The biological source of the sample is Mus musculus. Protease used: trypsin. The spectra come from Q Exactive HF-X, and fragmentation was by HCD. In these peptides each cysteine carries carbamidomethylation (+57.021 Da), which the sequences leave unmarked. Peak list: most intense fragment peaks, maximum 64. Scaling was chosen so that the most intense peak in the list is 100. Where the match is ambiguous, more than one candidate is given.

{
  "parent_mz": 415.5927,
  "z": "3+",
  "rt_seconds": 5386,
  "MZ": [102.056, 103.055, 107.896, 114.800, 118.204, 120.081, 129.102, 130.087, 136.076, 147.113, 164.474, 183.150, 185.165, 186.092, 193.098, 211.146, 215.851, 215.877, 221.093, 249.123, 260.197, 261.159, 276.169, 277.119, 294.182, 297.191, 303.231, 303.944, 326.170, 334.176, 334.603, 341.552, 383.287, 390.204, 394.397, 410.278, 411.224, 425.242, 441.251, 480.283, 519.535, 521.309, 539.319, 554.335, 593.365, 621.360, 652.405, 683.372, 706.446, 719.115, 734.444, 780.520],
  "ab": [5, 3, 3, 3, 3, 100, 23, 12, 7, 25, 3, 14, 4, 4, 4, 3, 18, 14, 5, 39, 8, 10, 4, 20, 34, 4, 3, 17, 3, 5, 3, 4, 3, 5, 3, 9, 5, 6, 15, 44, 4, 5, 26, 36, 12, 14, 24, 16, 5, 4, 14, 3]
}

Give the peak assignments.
{"102.06": "imm. E", "129.10": "y1-H2O", "130.09": "y1-NH3", "136.08": "imm. Y", "147.11": "y1", "260.20": "y2", "261.16": "b5-H2O 2+", "297.19": "b3", "334.18": "internal LGY", "410.28": "b4", "411.22": "internal PALE", "480.28": "y4", "521.31": "b5-H2O", "539.32": "b5", "593.37": "y5", "652.41": "b6", "706.45": "y6"}

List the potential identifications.
KPALELLGYLK
Probability: 99%

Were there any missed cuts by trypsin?
No.

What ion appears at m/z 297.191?
Peak m/z 297.191 -> b3: the first 3 residues (KPA), charge 1+.

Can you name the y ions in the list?
y1, y2, y4, y5 and y6.

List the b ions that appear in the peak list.
b3, b4, b5 and b6.